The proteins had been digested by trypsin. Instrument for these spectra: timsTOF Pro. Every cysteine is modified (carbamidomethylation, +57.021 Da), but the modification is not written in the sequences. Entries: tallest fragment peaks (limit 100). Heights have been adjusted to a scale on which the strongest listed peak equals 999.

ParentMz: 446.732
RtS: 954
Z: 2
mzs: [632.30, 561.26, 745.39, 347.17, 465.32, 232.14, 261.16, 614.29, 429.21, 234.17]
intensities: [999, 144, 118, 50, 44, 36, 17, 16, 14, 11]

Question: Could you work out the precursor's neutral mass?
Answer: The expression (m/z − 1.00728) × 2 evaluates to 891.449 Da.

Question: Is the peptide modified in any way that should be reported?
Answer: Yes. Mods: deamidation on N6.

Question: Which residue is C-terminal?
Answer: That is arginine (R).

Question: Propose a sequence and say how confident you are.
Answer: FIADVN(deam)GR
Probability: 0.99

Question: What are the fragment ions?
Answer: 632.30 y6; 561.26 y5; 745.39 y7; 347.17 y3; 232.14 y2; 261.16 b2; 614.29 y6-H2O; 429.21 b4-H2O

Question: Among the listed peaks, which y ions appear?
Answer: y2, y3, y5, y6 and y7.